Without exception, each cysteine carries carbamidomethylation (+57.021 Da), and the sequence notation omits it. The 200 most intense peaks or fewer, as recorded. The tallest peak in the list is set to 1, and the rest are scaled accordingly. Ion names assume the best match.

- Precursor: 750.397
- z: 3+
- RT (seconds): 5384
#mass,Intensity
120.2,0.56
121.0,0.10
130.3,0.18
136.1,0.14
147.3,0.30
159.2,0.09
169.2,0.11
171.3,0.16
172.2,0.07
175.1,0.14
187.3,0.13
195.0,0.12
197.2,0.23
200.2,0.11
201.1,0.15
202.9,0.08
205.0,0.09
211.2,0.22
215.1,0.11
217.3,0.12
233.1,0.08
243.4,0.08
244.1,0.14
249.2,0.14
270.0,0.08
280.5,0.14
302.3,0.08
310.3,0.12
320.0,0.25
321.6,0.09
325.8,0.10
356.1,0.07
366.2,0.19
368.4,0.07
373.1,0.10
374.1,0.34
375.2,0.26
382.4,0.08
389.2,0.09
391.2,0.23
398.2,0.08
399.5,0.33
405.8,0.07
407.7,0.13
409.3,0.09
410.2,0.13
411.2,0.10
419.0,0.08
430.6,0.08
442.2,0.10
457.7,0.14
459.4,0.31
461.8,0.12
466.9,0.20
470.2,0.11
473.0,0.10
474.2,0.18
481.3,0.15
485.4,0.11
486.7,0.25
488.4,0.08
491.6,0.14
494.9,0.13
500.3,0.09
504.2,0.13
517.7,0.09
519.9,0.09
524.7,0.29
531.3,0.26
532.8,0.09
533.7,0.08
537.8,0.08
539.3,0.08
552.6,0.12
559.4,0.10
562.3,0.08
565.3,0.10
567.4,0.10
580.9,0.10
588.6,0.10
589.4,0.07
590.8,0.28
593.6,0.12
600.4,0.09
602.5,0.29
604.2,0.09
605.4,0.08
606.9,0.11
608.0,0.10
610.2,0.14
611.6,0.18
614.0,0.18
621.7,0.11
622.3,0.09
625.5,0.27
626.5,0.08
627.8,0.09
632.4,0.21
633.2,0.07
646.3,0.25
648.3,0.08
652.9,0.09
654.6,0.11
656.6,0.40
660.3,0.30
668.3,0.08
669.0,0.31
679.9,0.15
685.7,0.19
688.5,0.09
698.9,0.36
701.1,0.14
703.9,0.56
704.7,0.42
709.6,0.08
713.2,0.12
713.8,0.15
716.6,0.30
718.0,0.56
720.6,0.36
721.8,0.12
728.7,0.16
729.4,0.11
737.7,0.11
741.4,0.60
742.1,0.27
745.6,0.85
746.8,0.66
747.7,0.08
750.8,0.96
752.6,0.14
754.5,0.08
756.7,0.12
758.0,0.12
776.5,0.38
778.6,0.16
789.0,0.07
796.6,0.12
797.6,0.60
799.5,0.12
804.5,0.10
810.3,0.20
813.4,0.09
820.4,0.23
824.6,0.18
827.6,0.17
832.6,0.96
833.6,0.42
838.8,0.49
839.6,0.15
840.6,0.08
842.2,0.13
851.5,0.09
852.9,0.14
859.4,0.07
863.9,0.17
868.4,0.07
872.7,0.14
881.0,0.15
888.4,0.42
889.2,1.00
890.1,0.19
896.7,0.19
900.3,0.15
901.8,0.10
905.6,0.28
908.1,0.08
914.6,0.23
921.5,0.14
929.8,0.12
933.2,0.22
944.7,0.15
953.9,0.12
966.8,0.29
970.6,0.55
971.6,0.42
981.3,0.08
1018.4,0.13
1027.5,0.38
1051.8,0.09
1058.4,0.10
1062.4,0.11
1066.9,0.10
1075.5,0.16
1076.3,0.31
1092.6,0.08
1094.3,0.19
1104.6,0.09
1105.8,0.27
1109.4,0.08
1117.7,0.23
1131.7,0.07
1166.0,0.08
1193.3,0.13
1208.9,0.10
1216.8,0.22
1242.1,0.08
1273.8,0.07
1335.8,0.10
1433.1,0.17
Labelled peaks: y1 +K = 147.3, y3 +PF = 391.2, y5 +YA = 625.5, y12 = 1335.8, y12++ = 668.3, y13++ +A = 703.9, y15++ +AW = 832.6, y16++ +L = 889.2, y17++ +Y = 970.6, y18++ +L = 1027.5, y19++ +P = 1075.5, b2 +VP = 197.2, b3 +L = 310.3, b8 = 914.6, imm F = 120.2, imm Y = 136.1, imm W = 159.2, y5 iso1 = 626.5
Suggested sequence: VPLYLAWAGVGRPEDYAPFK, confident, 99%
Modifications: none | Share of listed intensity explained: 16% | Bonds covered: 10 of 19 | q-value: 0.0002 | Observed mass: 2248.169 Da

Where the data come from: The sample originates from Methylorubrum extorquens PA1. Recorded for this sample: strain: PA1; material: bacterial cells; setting: in planta (Arabidopsis thaliana phyllosphere). The enzyme used for digestion was trypsin. Data were collected with HCD fragmentation on Orbitrap Fusion. The fragment scans are low resolution (about ±0.5 m/z).